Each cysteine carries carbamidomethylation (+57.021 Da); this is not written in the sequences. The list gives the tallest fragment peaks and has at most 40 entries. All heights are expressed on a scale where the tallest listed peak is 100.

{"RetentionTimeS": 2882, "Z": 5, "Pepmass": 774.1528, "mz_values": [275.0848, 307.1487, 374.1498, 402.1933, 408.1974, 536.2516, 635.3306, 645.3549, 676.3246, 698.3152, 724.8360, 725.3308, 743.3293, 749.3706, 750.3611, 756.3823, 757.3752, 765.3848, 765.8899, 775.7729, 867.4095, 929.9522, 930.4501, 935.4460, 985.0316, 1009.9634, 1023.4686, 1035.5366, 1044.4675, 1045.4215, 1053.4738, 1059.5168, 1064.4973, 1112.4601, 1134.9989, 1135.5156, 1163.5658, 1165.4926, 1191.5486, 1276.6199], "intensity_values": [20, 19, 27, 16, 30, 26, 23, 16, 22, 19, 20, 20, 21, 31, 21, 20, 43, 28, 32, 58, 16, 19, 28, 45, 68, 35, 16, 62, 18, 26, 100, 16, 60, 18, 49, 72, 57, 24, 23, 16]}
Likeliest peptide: VNCIQWHQDSGCLYSCSDDKHIVEWNVQTCK, 0.99
Formula: C163H244N48O54S4
Precursor mass error: +14.7 ppm
Intensity explained: 49%
Bond coverage: 15 of 30
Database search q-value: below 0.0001
Protein's organism: Homo sapiens
Stretches of unproven order: V1-C3, I4-C12, S17-H21, C30-K31
Labelled peaks: internal-NC (275.0848) | y2 (307.1487) | b3 (374.1498) | y3 (408.1974) | y4 (536.2516) | y5 (635.3306) | y6 (749.3706) | y15^2 (929.9522) | y15^2 13C (930.4501) | y7 (935.4460) | y16^2 (1009.9634) | y17-H2O^2 (1044.4675) | y17^2 (1053.4738) | y8 (1064.4973) | y18^2 (1134.9989) | y9 (1163.5658) | y19^2 (1191.5486) | y10 (1276.6199)

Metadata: Source species: Homo sapiens. The sample: strain: HK-2; material: cells. Digestion: trypsin. Spectra from Q Exactive, fragmentation method HCD.